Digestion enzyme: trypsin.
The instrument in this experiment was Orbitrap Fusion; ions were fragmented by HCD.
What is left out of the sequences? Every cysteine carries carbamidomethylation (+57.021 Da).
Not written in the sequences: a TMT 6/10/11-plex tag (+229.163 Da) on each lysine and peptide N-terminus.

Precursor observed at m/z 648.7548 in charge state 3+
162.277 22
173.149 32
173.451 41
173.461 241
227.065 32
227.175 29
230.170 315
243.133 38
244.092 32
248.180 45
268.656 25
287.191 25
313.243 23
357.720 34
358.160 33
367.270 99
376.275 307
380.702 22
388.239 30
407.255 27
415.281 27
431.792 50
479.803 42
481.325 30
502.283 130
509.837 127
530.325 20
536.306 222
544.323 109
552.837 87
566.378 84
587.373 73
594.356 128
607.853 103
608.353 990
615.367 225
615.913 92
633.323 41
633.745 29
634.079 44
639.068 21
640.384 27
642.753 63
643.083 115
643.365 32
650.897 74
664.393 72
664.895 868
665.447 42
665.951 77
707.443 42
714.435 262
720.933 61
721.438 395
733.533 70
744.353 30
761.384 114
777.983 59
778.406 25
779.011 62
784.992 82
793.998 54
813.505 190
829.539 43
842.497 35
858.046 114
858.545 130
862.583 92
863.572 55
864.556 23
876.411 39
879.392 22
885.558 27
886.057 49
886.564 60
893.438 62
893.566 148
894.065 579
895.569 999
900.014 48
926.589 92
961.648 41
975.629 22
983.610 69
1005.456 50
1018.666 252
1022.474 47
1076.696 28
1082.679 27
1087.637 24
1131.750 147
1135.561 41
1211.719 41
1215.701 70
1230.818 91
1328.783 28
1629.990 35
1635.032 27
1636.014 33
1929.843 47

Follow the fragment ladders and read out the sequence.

The precursor's neutral mass is 1943.243 Da, given m/z 648.7548 and charge 3+.

Series: y; read from: C-terminus; start: water plus a proton (19.018):
y1 376.275: +357.257 = K(+229.16)
y2 733.533: +357.258 = K(+229.16)
y3 862.583: +129.050 = E
y4 961.648: +99.065 = V
y5 1018.666: +57.018 = G
y6 1131.750: +113.084 = L/I
y7 1230.818: +99.068 = V
Step from the final y ion to the whole peptide (MH+): 713.43 = unidentified residues

b series (read from the N-terminus; start 1.007, a proton):
b1 287.191: +286.184 = G with the terminal +229.16
b2 388.239: +101.048 = T
b3 502.283: +114.044 = N
b4 615.367: +113.084 = L/I
b5 714.435: +99.068 = V
b6 813.505: +99.070 = V
b7 926.589: +113.084 = L/I
b8 983.610: +57.021 = G
b9 1082.679: +99.069 = V
b10 1211.719: +129.040 = E
From the last b ion to the whole peptide (MH+, less water): 714.52 = tentatively K(+229.16) + K(+229.16)

Matched to GTNIVVLGVEKK, 1943.239 Da calc. The masses do not tell L from I, so that choice is not read from the ladders.

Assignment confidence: 99%
Assignments: 230.170 -> cleaved tag, 376.275 -> y1, 714.435 -> b5, 1018.666 -> y5, 615.367 -> b4, 813.505 -> b6, 1131.750 -> y6, 502.283 -> b3, 509.837 -> y5^2, 643.083 -> prec-17^3, 367.270 -> y2^2, 615.913 -> y7^2, 862.583 -> y3, 926.589 -> b7, 1230.818 -> y7, 566.378 -> y6^2, 784.992 -> b11^2, 587.373 -> a4, 733.533 -> y2, 983.610 -> b8, 642.753 -> prec-18^3, 779.011 -> y10^2, 431.792 -> y3^2, 829.539 -> y11^2, 665.447 -> y8^2, 1211.719 -> b10, 961.648 -> y4, 388.239 -> b2, 481.325 -> y4^2, 1082.679 -> b9, 287.191 -> b1